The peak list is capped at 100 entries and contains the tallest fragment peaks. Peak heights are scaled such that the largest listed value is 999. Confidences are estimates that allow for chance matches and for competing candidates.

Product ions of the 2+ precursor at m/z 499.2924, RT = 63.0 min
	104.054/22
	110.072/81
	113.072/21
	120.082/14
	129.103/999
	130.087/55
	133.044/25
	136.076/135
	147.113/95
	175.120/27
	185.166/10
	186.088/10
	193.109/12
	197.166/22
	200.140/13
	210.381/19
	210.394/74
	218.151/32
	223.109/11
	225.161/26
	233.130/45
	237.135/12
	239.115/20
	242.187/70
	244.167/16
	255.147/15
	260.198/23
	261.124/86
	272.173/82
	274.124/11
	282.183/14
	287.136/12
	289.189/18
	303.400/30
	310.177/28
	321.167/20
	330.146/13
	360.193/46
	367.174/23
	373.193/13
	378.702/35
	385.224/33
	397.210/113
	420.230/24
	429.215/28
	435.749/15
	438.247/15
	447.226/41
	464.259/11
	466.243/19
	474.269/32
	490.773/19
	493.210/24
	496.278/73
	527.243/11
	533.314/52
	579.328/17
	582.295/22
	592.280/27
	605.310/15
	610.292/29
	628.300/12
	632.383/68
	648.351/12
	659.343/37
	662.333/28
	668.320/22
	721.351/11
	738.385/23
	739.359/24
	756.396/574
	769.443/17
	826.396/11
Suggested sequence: LKPYVSYK (99%)
PTMs: none; Precursor mass error: +5.8 ppm; Explained intensity: 64%; Backbone bonds with an ion: 6 of 7; Source protein: Large ribosomal subunit protein mL41 (mRpL41, Q7JZM8); Taxon: Drosophila melanogaster
Peak identities: 129.103 y1-H2O; 130.087 y1-NH3; 136.076 imm Y; 147.113 y1; 225.161 b2-NH3; 242.187 b2; 310.177 y2; 321.167 y5-H2O^2+; 360.193 internal-PYV; 378.702 y6^2+; 397.210 y3; 447.226 internal-PYVS; 490.773 precursor-NH3^2+; 496.278 y4; 610.292 internal-PYVSY; 659.343 y5; 738.385 y6-H2O; 756.396 y6
Likely interfering peptide: ITHC[+57.0215]GVYGMGQAAK [z=3] - 218.151 y2; 289.189 y3; 474.269 y5; 605.310 y6; 662.333 y7; 668.320 b6

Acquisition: The sample originates from Drosophila melanogaster. The digestion used trypsin. Which fragmentation method? HCD.